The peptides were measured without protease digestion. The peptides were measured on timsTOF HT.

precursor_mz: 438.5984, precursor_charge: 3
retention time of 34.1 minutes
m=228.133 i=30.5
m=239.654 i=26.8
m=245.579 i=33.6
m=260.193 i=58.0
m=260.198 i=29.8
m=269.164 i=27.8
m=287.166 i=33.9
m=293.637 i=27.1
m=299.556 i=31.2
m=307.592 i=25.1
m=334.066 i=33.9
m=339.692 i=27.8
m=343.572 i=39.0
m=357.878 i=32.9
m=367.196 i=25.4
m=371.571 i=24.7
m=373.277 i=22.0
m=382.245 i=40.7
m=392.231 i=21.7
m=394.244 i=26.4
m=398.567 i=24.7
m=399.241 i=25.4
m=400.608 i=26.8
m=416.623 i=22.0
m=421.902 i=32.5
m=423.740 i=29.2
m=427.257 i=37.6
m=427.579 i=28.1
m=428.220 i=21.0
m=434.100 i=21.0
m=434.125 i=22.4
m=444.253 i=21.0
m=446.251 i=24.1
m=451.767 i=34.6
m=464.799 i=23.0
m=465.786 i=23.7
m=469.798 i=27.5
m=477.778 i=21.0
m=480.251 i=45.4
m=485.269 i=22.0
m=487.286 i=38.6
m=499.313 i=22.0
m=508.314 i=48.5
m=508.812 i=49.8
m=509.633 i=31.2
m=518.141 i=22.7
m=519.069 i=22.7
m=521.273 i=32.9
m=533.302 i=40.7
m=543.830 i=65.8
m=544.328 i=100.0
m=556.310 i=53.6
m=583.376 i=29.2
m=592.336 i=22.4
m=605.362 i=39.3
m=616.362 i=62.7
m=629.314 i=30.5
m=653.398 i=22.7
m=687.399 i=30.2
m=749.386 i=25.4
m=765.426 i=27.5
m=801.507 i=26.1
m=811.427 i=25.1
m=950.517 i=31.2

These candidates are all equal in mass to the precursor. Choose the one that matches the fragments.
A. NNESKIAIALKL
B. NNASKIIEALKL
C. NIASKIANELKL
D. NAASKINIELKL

C. Matched b and y fragment ions: 2 for A, 2 for B, 8 for C and 2 for D.

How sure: firm, 99%
Fragment assignments: 543.830 [y10^2], 616.362 [y5], 508.812 [y9^2 iso1], 508.314 [y9^2], 228.133 [b2], 687.399 [y6], 260.198 [y2], 464.799 [y8^2], 373.277 [y3], 499.313 [y9-H2O^2], 392.231 [y7-NH3^2]